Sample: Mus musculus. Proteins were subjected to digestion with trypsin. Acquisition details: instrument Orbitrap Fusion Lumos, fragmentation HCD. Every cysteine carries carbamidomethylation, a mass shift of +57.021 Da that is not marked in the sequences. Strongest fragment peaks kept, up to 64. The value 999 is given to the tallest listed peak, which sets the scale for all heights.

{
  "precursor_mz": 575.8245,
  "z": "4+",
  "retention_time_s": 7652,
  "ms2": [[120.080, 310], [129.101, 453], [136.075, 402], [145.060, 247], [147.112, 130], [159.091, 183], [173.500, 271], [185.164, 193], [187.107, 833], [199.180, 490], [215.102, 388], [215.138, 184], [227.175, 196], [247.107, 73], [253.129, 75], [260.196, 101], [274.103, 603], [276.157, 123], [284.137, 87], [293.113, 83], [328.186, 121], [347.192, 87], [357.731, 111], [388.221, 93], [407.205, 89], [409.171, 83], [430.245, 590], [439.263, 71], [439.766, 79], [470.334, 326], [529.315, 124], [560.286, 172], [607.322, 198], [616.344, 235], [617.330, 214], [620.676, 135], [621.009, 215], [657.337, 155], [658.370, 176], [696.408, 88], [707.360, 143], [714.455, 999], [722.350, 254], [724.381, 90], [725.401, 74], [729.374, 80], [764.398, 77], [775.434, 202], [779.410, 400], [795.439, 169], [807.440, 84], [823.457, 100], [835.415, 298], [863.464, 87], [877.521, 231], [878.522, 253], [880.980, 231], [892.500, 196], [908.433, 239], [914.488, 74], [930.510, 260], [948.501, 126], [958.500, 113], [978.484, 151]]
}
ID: DVIIVDSGKIEVEKPFAIAKE 90%
Modified residues: none
Mass error: +0.6 ppm
Matched intensity: 25%
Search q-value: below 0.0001
Species: Mus musculus
Precursor neutral mass: 2299.269 Da
Order taken from the database: D1-V2, S7-K14, P15-I18, K20-E21
Annotated peaks: 276.157 -> y2; 347.192 -> y3; 775.434 -> y7; 388.221 -> y7^2+; 823.457 -> y15^2+; 880.980 -> y16^2+; 930.510 -> y17^2+; 620.676 -> y17^3+; 658.370 -> y18^3+; 215.102 -> b2; 328.186 -> b3; 724.381 -> b7-18; 187.107 -> a2; 120.080 -> immonium F; 621.009 -> y17^3+ isotope
Likely interfering peptide: SGEYPFPLIK (2+, m/z 575.81): 145.060 -> b2; 147.112 -> y1; 260.196 -> y2; 274.103 -> b3; 470.334 -> y4; 714.455 -> y6; 877.521 -> y7